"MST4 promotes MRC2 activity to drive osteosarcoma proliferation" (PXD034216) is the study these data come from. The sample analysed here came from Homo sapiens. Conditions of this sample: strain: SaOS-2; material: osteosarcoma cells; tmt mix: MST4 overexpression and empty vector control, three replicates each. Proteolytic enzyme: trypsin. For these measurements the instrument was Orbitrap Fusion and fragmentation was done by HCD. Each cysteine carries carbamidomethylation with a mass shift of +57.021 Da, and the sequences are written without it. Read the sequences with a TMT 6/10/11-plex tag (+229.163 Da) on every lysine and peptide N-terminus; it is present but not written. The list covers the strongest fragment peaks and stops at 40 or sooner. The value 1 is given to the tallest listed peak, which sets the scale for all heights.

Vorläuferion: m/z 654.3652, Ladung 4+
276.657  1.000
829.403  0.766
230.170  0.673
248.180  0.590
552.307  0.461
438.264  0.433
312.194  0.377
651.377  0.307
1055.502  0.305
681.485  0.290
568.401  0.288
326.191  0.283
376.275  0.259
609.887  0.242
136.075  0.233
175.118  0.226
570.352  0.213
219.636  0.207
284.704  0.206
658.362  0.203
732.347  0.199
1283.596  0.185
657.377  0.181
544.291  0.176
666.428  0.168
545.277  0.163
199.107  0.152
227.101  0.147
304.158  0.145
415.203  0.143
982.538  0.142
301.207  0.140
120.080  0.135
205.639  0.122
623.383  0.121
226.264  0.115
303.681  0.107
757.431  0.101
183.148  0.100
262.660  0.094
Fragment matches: y1 at 175.118 | y2 at 304.158 | y6 at 732.347 | y7 at 829.403 | y7++ at 415.203 | y9 at 1055.502 | y11 at 1283.596 | y15++ at 982.538 | b1 at 301.207 | b2 at 438.264 | b2++ at 219.636 | b3 at 552.307 | b3++ at 276.657 | b4 at 651.377 | b4++ at 326.191 | b7++ at 609.887 | b8++ at 666.428 | a4 at 623.383 | internal PE-CO at 199.107 | internal PE at 227.101 | internal PLK at 568.401 | internal PLKL at 681.485 | cleaved tag at 230.170
Rank 1: AHNVPLKLPMPEPGELEER
Confidence in the match: 0.99
Theoretical neutral mass: 2613.4354 Da
Taxon: Homo sapiens
Precursor neutral mass: 2613.432 Da
Residues the ladder does not order: P5-K7, P9-M10, P11-E12, G14-E17